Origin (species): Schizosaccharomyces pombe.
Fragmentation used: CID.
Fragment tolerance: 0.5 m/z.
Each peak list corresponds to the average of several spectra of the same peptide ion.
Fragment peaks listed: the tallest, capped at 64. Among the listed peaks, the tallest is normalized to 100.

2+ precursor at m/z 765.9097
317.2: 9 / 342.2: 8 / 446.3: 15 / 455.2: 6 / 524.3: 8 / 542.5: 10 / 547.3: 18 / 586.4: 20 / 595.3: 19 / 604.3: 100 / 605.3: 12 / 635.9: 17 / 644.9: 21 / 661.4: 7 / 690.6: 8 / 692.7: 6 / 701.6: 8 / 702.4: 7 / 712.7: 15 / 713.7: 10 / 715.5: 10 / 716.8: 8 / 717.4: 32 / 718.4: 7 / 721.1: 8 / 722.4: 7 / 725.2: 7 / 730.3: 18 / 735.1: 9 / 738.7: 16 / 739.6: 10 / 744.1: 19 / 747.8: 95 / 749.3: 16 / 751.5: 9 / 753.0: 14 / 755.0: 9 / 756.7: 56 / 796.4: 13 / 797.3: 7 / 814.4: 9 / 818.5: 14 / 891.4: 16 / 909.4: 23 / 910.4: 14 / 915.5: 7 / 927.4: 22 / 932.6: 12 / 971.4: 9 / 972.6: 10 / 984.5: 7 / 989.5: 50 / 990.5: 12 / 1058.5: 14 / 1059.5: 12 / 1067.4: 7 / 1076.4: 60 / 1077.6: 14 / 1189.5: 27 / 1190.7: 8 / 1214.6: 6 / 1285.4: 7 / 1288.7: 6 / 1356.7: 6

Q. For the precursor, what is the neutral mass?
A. With 1.00728 as the proton mass, (m/z − 1.00728) × 2 = 1529.805 Da.

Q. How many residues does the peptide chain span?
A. Residues: 15.

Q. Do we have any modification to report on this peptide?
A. No.

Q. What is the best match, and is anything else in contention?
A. EIVLSGNTIGTEAAR
Certainty: 99%
Not ruled out: n/a

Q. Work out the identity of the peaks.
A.
  317.2 y3
  342.2 b3
  446.3 y4
  455.2 b4
  524.3 b5-H2O
  542.5 b5
  547.3 y5
  586.4 y6-H2O or y12-H2O^2
  595.3 y12^2
  604.3 y6
  605.3 y6+i
  644.9 y13^2
  701.6 y14^2
  717.4 y7
  718.4 y7+i
  756.7 prec-H2O^2
  796.4 b8-H2O
  814.4 b8
  818.5 y8
  909.4 b9-H2O
  910.4 b9-H2O+i
  915.5 y9-NH3
  927.4 b9
  932.6 y9
  971.4 y10-H2O
  984.5 b10
  989.5 y10
  990.5 y10+i
  1058.5 y11-H2O
  1067.4 b11-H2O
  1076.4 y11
  1077.6 y11+i
  1189.5 y12
  1190.7 y12+i
  1214.6 b12
  1288.7 y13
  1356.7 b14

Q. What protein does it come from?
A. Ran GTPase-activating protein 1 (rna1, P41391), residues 36 to 50.

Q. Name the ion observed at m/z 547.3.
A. m/z: 547.3 | Ion: y5 | Description: the last 5 residues (TEAAR), charge 1+

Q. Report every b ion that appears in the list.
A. b3, b4, b5, b8, b9, b10, b12 and b14.

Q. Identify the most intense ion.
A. The peak at m/z 604.3 is assigned to y6, which represents the last 6 residues (GTEAAR), charge 1+.